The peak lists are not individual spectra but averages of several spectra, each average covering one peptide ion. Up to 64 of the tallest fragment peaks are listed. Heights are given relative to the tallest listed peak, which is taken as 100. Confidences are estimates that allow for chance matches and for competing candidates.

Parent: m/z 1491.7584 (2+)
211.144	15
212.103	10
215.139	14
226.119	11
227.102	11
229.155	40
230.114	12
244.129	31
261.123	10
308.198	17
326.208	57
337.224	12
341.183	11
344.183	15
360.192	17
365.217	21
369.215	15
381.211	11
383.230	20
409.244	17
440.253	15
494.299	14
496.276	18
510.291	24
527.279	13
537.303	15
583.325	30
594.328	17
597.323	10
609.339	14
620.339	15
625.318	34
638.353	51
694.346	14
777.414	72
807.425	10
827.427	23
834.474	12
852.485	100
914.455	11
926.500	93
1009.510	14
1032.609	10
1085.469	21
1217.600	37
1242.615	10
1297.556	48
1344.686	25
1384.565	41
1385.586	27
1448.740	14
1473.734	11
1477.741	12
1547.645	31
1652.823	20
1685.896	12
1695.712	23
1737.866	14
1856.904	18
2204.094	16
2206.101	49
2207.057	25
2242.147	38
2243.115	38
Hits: {"Q(pyro)TLAISTDTLVAGNHFLPDIDPADLAYK": "fairly confident, 90%"}
Intensity explained: 19% | Backbone bonds with an ion: 10 of 27 | From protein: Thiamine-monophosphate kinase (thiL, P0AGG0) | Taxon: Escherichia coli
Peak assignments: 777.414 y7, 2206.101 b21, 1217.600 y11, 510.291 b5, 1652.823 b16, 1856.904 y17, 494.299 y4, 1009.510 b10-H2O, 1477.741 y13, 914.455 b9, 381.211 y3, 597.323 b6

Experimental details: Sample: Escherichia coli. The data were collected using HCD fragmentation.